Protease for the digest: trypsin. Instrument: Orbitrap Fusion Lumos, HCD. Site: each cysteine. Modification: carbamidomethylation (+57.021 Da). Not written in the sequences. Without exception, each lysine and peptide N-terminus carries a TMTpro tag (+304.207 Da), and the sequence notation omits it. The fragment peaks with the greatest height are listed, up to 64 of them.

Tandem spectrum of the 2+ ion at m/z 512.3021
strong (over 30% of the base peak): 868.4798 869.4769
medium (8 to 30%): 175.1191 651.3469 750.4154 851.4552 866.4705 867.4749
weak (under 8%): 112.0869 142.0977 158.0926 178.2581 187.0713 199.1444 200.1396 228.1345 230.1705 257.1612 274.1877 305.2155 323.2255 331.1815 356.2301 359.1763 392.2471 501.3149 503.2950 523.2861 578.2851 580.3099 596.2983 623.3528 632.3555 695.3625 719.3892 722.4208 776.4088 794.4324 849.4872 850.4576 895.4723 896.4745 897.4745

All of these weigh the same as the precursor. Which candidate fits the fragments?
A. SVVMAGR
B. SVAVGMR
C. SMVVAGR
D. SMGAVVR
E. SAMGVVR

It's D: SMGAVVR.

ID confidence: 99%
Peak assignments: imm R-NH3 = 112.0869, y1-NH3+ = 158.0926, y1+ = 175.1191, GAV internal = 228.1345, y2-NH3+ = 257.1612, y2+ = 274.1877, cleaved tag = 305.2155, y3-NH3+ = 356.2301, MGAV internal = 359.1763, b1+ = 392.2471, y5+ = 501.3149, precursor-H2O++ = 503.2950, b2+ = 523.2861, b3+ = 580.3099, a4+ = 623.3528, y6+ = 632.3555, b4+ = 651.3469, a5+ = 722.4208, b5+ = 750.4154, b6+ = 849.4872